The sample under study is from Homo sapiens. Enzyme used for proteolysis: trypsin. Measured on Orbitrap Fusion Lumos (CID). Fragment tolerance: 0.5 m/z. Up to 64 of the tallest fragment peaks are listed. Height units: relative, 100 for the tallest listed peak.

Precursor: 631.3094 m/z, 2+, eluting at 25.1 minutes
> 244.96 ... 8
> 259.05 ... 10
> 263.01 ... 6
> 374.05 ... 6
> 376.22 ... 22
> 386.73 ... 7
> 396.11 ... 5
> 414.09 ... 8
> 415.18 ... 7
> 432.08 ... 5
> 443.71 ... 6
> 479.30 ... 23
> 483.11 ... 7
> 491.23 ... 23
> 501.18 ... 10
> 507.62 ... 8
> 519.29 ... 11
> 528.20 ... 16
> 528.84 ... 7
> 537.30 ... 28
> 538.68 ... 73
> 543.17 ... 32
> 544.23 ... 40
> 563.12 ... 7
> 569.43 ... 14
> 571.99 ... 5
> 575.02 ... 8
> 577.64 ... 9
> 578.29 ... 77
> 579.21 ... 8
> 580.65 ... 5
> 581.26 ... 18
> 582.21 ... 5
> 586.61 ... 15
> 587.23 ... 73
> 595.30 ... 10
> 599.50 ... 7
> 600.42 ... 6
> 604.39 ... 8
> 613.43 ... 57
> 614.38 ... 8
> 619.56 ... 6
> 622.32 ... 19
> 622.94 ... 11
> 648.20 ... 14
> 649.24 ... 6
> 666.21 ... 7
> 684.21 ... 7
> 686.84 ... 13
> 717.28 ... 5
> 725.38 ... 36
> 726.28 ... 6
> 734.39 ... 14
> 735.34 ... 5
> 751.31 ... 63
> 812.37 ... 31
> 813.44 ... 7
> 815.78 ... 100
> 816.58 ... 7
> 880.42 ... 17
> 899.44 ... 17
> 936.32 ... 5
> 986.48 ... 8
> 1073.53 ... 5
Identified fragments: 376.22 [y_1]; 491.23 [y_2]; 578.29 [y_3]; 725.38 [y_4]; 812.37 [y_5]; 899.44 [y_6]; 986.48 [y_7]; 1073.53 [y_8]; 581.26 [y_9^2]; 684.21 [b_7]; 528.20 [y_8-H2O^2]; 259.05 [b_3-NH3]; 432.08 [b_5-H2O]; 666.21 [b_7-H2O]; 537.30 [y_8^2 or b_6]; 622.32 [p-H2O^2]; 579.21 [y_3 M+1]; 726.28 [y_4 M+1]; 813.44 [y_5 M+1]
Match: TSSSSSFSDK(tmt) [99%]
Modified residues: a TMT 6/10/11-plex tag on K10
Calculated monoisotopic mass: 1260.6037 Da
Precursor mass error: +0.5 ppm
Share of listed intensity explained: 31%
Cleavages seen: 9 of 9
Protein: Protein ENL (MLLT1, Q03111)
Location: 318-327
Species: Homo sapiens
Measured neutral mass: 1260.604 Da